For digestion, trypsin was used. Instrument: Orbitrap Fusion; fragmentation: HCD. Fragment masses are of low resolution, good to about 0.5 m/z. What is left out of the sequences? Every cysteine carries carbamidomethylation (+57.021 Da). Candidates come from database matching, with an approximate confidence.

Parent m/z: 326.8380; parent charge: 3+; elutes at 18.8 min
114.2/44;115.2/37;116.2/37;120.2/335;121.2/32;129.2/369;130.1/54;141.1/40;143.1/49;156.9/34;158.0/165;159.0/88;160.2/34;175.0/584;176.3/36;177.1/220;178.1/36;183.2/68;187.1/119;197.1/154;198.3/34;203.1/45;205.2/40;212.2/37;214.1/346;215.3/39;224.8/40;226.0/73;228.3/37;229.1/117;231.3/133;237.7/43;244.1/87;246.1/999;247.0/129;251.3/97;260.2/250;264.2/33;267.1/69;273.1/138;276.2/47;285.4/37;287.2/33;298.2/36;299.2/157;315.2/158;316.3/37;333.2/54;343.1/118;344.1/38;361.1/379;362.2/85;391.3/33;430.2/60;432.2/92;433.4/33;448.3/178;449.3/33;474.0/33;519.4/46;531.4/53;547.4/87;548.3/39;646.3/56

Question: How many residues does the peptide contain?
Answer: 9 residues.

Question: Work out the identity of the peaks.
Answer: 175.0: y1; 246.1: y2; 361.1: y3; 432.2: y4; 646.3: y6; 205.2: b2; 333.2: b3; 448.3: b4; 547.4: b5; 158.0: y1-NH3; 229.1: y2-NH3; 343.1: y3-H2O; 187.1: b2-H2O; 177.1: a2; 120.2: immonium F; 362.2: y3 isotope; 433.4: y4 isotope; 449.3: b4 isotope; 548.3: b5 isotope

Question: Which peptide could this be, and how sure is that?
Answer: GFKDVADAR [very high, 99%]

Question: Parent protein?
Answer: M3 family oligoendopeptidase (KEC54_15475, A0AAX3W9E2), residues 275 to 283 (not unique: other genes encoding it, 2).

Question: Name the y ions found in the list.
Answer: y1, y2, y3, y4 and y6.